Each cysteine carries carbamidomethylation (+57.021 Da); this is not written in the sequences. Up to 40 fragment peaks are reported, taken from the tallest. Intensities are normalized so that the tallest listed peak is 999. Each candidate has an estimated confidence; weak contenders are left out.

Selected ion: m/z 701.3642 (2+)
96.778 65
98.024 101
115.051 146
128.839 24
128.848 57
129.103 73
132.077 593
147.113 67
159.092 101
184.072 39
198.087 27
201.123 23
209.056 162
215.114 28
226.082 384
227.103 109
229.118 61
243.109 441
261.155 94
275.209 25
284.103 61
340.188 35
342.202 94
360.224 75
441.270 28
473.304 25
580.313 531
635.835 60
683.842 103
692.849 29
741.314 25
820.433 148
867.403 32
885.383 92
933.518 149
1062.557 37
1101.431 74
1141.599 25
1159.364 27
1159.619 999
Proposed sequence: NQPELSEDTIKK [99%]
Molecular formula: C59H100N16O23 | Precursor error: -0.6 ppm | Explained intensity: 60% | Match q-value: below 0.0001 | Organism: Escherichia coli | Neutral mass: 1400.714 Da
Peak annotations:
129.103 → y1-18
147.113 → y1
201.123 → internal-LS
215.114 → a2
226.082 → b2-17
227.103 → internal-PE
243.109 → b2
275.209 → y2
340.188 → internal-PEL
580.313 → y10^2+
635.835 → y11-17^2+
692.849 → precursor-17^2+
820.433 → y7
933.518 → y8
1062.557 → y9
1141.599 → y10-18
1159.619 → y10

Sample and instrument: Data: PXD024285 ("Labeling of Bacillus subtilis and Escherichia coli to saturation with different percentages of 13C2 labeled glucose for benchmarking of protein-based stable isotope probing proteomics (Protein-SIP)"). Species in the dataset: Escherichia coli and Bacillus subtilis subsp. subtilis 6051-HGW. Benchmark for protein-based stable isotope probing: Escherichia coli and Bacillus subtilis pure cultures were grown to saturation labeling with glucose in which 0 to 10% was replaced by single-carbon labeled 13C2 glucose (eight levels, triplicate cultures). Proteomes were measured to test algorithms estimating 13C content of peptides. The sample: strain: K12; material: cells; medium: M9 minimal medium with glucose; treatment: glucose-2-13C labeling; dose: 0% 13C2 glucose (natural abundance). Protease for the digest: trypsin. Peptides were fragmented with HCD and the spectra were recorded on Q Exactive Plus.